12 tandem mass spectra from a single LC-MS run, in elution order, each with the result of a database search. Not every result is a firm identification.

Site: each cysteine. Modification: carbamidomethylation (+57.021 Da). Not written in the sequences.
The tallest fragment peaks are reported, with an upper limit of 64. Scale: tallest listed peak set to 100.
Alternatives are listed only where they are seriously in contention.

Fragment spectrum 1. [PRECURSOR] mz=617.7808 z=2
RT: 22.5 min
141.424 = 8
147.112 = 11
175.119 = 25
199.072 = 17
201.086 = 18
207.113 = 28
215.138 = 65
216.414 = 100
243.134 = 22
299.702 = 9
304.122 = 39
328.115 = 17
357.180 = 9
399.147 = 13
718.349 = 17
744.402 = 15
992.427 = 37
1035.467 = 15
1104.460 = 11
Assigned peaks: none made
Proposed peptide: no peptide assigned

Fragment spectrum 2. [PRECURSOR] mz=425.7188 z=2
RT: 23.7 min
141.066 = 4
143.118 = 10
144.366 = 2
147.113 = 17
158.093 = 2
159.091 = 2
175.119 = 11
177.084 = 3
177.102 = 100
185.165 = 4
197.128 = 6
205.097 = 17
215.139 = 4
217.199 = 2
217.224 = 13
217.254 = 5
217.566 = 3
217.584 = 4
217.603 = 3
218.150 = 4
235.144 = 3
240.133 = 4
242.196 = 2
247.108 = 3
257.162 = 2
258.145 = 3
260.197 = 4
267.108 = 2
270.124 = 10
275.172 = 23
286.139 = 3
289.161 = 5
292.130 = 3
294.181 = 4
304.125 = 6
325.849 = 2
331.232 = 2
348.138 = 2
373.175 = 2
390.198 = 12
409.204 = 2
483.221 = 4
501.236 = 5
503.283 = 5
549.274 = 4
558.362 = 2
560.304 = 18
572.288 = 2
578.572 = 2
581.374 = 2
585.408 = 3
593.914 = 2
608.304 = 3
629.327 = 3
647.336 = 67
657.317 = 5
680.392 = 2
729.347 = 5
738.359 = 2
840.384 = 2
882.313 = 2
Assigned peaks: y1 +K (147.113); y2 +A (218.150); y3 +G (275.172); y6 +FGE (608.304); y3-18 (257.162); y3-17 (258.145); a2 (215.139)
Proposed peptide: EIFGEGAK (leaning) or EIAQDFK (doubtful)
Further peaks fit a co-eluting peptide: GFSGLDGAK, charge 2, m/z 426.22; its peaks: b2 (205.097); b3 (292.130); y4 (390.198); y5 (503.283); y6 (560.304); y7 (647.336)

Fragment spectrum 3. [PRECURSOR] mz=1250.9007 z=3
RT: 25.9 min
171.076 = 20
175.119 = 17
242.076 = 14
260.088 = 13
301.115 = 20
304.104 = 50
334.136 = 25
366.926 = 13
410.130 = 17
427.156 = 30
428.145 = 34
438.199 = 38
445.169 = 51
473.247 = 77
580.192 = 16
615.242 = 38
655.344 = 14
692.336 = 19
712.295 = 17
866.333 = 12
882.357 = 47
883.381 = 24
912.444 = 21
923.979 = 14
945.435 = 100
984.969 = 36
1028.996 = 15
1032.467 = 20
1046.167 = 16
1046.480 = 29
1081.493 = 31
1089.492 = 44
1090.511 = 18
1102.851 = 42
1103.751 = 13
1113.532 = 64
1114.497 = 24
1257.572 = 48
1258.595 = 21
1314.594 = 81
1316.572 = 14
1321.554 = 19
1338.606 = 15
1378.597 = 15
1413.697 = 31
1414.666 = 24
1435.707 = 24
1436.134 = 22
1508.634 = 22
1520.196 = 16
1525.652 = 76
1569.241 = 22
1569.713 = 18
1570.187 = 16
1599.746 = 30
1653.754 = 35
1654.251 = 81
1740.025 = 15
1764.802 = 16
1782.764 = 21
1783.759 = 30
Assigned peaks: none made
Proposed peptide: unassigned

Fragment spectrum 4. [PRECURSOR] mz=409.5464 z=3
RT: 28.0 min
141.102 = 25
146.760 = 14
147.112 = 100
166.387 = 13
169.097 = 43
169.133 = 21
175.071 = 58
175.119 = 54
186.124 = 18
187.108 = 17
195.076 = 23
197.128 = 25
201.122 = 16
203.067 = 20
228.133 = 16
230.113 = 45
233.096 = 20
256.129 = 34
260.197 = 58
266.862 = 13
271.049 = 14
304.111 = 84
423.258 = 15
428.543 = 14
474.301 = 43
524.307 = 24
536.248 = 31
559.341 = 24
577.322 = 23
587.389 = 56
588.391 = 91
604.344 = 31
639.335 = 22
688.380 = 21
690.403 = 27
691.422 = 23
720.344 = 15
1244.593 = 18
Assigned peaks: none made
Proposed peptide: no peptide assigned

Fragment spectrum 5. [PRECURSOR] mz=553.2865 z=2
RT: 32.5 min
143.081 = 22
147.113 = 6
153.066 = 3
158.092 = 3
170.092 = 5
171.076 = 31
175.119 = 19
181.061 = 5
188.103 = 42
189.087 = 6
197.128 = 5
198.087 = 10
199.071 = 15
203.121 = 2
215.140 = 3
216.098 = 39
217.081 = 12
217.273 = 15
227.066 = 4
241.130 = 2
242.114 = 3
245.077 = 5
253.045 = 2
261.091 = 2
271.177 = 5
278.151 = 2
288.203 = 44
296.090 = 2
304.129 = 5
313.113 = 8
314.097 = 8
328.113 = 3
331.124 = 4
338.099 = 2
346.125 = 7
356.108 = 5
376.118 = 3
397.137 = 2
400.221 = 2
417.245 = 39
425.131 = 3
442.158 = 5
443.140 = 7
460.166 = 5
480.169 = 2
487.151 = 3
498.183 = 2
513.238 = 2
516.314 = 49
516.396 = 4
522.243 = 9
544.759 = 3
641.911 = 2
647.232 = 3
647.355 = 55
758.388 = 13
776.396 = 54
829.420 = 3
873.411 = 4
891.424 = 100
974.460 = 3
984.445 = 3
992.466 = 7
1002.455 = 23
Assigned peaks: none made
Proposed peptide: not identified
Seems to contain ions of: NTDEMVELR, charge 2, m/z 553.76; its peaks: y1 (175.119); b2 (216.098); y2 (288.203); b3 (331.124); y3 (417.245); b4 (460.166); y4 (516.314); y5 (647.355); y6 (776.396); y7 (891.424); y8 (992.466)

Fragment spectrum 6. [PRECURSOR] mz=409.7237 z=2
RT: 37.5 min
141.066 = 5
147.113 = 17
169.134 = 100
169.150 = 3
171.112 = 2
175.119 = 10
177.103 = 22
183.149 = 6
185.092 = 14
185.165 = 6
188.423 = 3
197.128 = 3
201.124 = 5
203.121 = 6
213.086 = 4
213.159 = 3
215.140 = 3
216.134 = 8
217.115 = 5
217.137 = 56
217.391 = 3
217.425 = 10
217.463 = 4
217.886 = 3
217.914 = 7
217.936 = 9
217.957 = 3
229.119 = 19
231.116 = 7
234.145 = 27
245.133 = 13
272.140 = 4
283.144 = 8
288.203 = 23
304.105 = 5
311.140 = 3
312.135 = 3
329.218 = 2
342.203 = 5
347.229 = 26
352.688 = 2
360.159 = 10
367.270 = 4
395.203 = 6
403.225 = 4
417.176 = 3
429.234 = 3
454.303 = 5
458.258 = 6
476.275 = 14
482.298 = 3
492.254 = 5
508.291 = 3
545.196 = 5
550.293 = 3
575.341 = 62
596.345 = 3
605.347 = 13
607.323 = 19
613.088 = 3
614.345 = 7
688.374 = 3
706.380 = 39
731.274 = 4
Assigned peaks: none made
Proposed peptide: no reliable match

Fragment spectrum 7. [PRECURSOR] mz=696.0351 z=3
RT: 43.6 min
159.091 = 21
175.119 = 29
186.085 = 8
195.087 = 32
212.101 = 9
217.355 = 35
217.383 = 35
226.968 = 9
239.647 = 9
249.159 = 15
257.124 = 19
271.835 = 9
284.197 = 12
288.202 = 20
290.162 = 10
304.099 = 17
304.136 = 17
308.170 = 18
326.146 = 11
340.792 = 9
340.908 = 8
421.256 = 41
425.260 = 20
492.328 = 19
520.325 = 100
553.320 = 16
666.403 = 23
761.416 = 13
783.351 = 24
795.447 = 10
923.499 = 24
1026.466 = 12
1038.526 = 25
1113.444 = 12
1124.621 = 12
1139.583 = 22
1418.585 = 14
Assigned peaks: y1 +R (175.119); y2 +I (288.202); y3 +H (425.260); y4 +Q (553.320); y5 +L (666.403); y6 +E (795.447); y7 +Q (923.499); y8 +D (1038.526); y9 +T (1139.583); b2 +HG (195.087); b3 +L (308.170); b4 +L (421.256); b5 +V (520.325); b3-18 (290.162); a5 (492.328); int. PN (212.101); int. GLL (284.197); int. PNN (326.146)
Proposed peptide: HGLLVPNNTTDQELQHIR selected as M+1 (fairly confident)

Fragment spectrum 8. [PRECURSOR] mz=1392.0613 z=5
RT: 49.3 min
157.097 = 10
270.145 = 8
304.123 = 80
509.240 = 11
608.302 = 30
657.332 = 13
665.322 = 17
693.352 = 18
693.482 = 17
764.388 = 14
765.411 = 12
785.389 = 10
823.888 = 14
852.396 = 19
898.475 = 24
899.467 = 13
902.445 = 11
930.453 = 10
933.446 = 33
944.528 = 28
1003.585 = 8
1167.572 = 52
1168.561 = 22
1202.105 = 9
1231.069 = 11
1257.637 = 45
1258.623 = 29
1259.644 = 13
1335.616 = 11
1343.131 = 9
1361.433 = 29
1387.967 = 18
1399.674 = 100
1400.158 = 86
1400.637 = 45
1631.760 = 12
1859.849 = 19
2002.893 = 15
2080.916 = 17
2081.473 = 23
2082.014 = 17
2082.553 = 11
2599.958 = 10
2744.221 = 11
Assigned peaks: none made
Proposed peptide: unidentified

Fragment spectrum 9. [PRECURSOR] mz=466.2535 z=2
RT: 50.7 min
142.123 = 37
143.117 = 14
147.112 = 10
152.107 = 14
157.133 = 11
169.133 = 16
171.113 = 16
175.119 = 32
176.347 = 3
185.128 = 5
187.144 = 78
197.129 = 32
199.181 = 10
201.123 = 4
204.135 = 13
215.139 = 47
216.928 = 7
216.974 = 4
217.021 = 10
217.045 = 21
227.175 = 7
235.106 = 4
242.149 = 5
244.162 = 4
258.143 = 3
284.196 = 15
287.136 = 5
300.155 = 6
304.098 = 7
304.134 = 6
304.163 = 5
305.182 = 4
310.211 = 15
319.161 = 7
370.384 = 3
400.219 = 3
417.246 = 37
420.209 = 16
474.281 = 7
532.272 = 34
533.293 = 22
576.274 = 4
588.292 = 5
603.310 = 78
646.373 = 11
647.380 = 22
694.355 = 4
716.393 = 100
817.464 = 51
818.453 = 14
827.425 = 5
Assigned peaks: none made
Proposed peptide: no confident match

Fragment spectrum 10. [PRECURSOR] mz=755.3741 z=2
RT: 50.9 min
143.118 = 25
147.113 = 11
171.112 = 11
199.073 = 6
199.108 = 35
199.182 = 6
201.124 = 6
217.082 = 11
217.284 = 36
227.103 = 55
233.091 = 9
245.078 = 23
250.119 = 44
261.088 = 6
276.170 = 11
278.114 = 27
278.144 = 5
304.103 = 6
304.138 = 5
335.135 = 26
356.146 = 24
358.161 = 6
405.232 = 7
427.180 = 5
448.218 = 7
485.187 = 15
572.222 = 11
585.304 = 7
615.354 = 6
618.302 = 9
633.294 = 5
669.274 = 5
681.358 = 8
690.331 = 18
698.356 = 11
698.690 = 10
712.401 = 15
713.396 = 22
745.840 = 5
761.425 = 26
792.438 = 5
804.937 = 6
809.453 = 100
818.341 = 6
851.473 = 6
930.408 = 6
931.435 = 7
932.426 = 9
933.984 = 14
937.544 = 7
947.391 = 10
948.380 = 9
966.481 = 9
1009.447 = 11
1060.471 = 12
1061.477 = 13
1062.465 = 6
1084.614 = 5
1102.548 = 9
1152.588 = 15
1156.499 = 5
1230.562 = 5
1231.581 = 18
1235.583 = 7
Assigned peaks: y1 +K (147.113); y7 (851.473); y8 +D (966.481); y10 +SV (1152.588); b2 +DE (245.078); b3 +I (358.161); b4-18 (427.180); a2 (217.082)
Proposed peptide: DEISVDSLDFNKK (tentative)
Further peaks fit a co-eluting peptide: AVPEEESPPTAAFKPPPSLGNK, charge 3, m/z 755.06; its peaks: b2 (171.112); y7 (712.401); y8 (809.453); y9 (937.544); y10 (1084.614)

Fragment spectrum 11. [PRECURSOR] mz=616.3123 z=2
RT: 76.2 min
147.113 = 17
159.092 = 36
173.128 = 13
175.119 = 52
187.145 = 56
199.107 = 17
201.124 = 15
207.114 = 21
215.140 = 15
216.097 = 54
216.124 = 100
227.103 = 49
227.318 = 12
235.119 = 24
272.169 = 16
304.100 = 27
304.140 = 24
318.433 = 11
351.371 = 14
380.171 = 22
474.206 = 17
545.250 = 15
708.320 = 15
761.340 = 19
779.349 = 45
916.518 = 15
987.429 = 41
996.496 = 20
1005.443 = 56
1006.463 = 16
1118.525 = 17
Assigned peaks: none made
Proposed peptide: no confident match

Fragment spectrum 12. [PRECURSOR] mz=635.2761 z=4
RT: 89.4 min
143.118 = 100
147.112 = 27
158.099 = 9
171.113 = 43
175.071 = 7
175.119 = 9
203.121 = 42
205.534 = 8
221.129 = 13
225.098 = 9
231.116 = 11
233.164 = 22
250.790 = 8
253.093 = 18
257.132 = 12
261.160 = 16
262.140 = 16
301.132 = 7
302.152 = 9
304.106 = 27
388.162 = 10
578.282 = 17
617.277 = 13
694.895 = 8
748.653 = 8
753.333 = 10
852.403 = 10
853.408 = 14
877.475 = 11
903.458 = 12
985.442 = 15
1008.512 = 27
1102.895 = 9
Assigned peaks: none made
Proposed peptide: not identified

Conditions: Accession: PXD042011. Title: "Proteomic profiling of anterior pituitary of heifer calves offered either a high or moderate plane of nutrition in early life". Source species: Bos taurus. Sample details: material: anterior pituitary; treatment: high plane of nutrition; time: 21 weeks of age. The sample was digested using trypsin. Data were collected with HCD fragmentation on Q Exactive HF.